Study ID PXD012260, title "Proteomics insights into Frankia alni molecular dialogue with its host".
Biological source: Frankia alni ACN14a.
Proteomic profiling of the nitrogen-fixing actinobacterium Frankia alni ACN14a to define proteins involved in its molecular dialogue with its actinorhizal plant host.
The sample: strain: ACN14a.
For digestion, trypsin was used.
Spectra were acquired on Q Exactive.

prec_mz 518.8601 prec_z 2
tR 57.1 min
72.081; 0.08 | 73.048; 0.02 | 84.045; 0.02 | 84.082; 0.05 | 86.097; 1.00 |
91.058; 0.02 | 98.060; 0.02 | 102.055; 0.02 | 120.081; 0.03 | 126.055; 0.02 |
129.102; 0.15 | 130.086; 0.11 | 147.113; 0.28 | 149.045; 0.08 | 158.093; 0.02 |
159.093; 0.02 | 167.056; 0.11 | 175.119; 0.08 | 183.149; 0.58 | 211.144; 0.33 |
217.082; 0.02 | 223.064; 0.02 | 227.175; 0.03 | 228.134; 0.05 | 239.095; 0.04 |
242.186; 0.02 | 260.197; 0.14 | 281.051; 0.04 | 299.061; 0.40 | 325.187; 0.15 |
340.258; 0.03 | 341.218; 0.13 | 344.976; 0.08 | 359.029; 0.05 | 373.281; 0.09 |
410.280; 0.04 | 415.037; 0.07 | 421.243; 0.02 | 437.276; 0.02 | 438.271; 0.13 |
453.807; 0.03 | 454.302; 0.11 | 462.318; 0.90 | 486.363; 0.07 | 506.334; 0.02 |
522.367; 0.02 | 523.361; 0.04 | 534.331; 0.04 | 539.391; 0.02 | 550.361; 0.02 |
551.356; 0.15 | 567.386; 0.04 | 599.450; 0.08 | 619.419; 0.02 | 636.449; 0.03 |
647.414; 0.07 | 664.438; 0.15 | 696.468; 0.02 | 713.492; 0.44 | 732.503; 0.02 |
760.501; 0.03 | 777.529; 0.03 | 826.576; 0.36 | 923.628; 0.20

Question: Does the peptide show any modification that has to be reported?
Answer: No, none.

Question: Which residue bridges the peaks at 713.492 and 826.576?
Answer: The residue mass of leucine or isoleucine (L/I) is 113.084, which matches the gap of 113.084.

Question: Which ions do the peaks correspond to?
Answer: 84.082 imm(K-NH3) | 86.097 imm(L/I) | 129.102 y_1-H2O | 130.086 y_1-NH3 | 147.113 y_1 | 183.149 a_2 | 211.144 b_2 | 227.175 int LL | 228.134 int LN | 242.186 y_2-H2O | 260.197 y_2 | 325.187 int PLN | 340.258 int LLL | 341.218 int LNL | 373.281 y_3 | 421.243 b_4-NH3 | 438.271 b_4 | 453.807 y_8-NH3(2+) | 454.302 int LNLL | 462.318 y_8(2+) | 486.363 y_4 | 523.361 a_5 | 534.331 b_5-NH3 | 551.356 b_5 | 599.450 y_5 | 636.449 a_6 | 647.414 b_6-NH3 | 664.438 b_6 | 696.468 y_6-NH3 | 713.492 y_6 | 760.501 b_7-NH3 | 777.529 b_7 | 826.576 y_7 | 923.628 y_8

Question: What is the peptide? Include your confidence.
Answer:
* IPLNLLLLK: 99%

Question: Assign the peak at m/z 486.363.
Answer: The peak at m/z 486.363 is assigned to y_4, which represents the last 4 residues (LLLK), charge 1+.